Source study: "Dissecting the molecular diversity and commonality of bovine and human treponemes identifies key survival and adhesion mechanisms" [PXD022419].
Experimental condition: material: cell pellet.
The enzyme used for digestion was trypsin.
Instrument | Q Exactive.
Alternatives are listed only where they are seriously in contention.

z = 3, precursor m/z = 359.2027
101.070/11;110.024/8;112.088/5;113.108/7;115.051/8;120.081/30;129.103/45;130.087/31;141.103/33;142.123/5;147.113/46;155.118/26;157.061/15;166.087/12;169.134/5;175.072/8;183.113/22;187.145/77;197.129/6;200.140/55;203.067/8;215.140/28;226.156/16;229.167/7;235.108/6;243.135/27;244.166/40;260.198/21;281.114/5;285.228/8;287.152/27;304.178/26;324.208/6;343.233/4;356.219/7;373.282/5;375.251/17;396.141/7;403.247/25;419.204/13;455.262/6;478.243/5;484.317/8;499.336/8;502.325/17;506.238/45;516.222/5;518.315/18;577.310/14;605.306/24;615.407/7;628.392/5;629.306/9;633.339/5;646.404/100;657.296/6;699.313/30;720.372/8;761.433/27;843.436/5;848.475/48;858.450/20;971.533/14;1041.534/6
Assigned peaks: {"646.404": "y5", "200.140": "a2", "147.113": "y1", "506.238": "internal-SDFR", "129.103": "y1-H2O", "244.166": "y2", "130.087": "y1-NH3", "120.081": "immonium F", "761.433": "y6", "403.247": "internal-FRV", "226.156": "y2-H2O", "419.204": "internal-DFR", "499.336": "y4", "112.088": "immonium R-NH3", "343.233": "y3"}
Candidate sequences: {"NISDFRVPK": "confident, 99%"}
Molecular formula: C48H78N14O14
Calculated monoisotopic mass: 1074.5822 Da
Mass error: +3.8 ppm
Bond coverage: 6 of 8
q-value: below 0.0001
From protein: ribose-phosphate diphosphokinase (prs, A0A0B7GTB7)
Precursor neutral mass: 1074.586 Da